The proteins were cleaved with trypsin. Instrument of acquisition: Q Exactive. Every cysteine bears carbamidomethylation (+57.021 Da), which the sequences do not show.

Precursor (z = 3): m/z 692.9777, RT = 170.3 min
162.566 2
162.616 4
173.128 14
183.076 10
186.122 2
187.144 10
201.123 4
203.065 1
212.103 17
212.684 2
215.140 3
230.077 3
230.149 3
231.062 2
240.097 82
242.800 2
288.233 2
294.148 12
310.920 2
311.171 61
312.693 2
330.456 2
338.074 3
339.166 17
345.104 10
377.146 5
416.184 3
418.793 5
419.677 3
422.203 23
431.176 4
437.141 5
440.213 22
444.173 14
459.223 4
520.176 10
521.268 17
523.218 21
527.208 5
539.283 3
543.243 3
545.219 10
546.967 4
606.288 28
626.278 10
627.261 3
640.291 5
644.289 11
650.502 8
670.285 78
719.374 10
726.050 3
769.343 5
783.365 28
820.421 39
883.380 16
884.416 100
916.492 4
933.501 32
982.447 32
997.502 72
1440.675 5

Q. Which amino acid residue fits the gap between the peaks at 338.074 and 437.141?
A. The separation is 99.067, consistent with valine (V) at residue mass 99.068.

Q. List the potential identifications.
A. (+42.01)-AS(+79.97)GVTVDDNVLTIFNDM(+15.99)K (99%)

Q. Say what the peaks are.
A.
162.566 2 ?
162.616 4 ?
173.128 14 int. VT-CO
183.076 10 b2-H3PO4+
186.122 2 ?
187.144 10 int. LT-CO
201.123 4 int. VT
203.065 1 int. DD-CO
212.103 17 ?
212.684 2 ?
215.140 3 int. LT
230.077 3 int. DN
230.149 3 y2-CH4SO+
231.062 2 int. DD
240.097 82 b3-H3PO4+
242.800 2 ?
288.233 2 ?
294.148 12 y2+
310.920 2 ?
311.171 61 ?
312.693 2 ?
330.456 2 ?
338.074 3 b3+
339.166 17 b4-H3PO4+
345.104 10 int. DDN
377.146 5 int. FND
416.184 3 ?
418.793 5 ?
419.677 3 ?
422.203 23 ?
431.176 4 int. TVDD
437.141 5 b4+
440.213 22 b5-H3PO4+
444.173 14 int. VDDN
459.223 4 y4-CH4SO+
520.176 10 b5-H2O+
521.268 17 ?
523.218 21 y4+
527.208 5 ?
539.283 3 b6-H3PO4+
543.243 3 ?
545.219 10 ?
546.967 4 ?
606.288 28 y5-CH4SO+
626.278 10 ?
627.261 3 ?
640.291 5 ?
644.289 11 ?
650.502 8 ?
670.285 78 y5+
719.374 10 y6-CH4SO+
726.050 3 ?
769.343 5 b8-H3PO4+
783.365 28 y6+
820.421 39 y7-CH4SO+
883.380 16 b9-H3PO4+
884.416 100 y7+
916.492 4 ?
933.501 32 y8-CH4SO+
982.447 32 y17++
997.502 72 y8+
1440.675 5 y12+

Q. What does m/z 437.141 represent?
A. m/z 437.141 is b4+: the first 4 residues (ASGV), charge 1+.

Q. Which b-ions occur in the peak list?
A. b3 and b4.